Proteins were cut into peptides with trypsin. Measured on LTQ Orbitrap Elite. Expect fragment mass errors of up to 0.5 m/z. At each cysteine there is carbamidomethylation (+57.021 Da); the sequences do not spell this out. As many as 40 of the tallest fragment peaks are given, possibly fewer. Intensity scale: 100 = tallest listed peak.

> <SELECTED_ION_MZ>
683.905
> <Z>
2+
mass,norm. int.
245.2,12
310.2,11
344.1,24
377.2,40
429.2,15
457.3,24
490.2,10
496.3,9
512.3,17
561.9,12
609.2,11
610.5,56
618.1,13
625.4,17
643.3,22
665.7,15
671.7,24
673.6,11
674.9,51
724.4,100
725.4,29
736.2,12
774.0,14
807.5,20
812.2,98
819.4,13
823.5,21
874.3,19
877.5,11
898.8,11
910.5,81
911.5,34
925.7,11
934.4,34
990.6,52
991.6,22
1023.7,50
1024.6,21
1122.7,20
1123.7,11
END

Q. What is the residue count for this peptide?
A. It has 12 residues.

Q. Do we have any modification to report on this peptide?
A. Yes. Modification entry: a SILAC label on K12.

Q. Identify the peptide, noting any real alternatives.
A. FPVISVPHLPEK[+4.0251], very strong

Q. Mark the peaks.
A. 245.2 is b2, 344.1 is b3, 377.2 is y3, 429.2 is a4, 457.3 is b4, 490.2 is y4, 512.3 is y9++, 561.9 is y10++, 610.5 is y11++, 625.4 is b6-H2O, 643.3 is b6, 674.9 is parent-H2O++, 724.4 is y6, 725.4 is y6 isotope, 823.5 is y7, 877.5 is b8, 910.5 is y8, 911.5 is y8 isotope, 990.6 is b9, 991.6 is b9 isotope, 1023.7 is y9, 1024.6 is y9 isotope, 1122.7 is y10, 1123.7 is y10 isotope

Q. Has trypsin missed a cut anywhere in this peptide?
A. No site was missed.

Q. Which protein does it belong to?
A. Sorting nexin-18 (SNX18, Q96RF0), residues 327 to 338.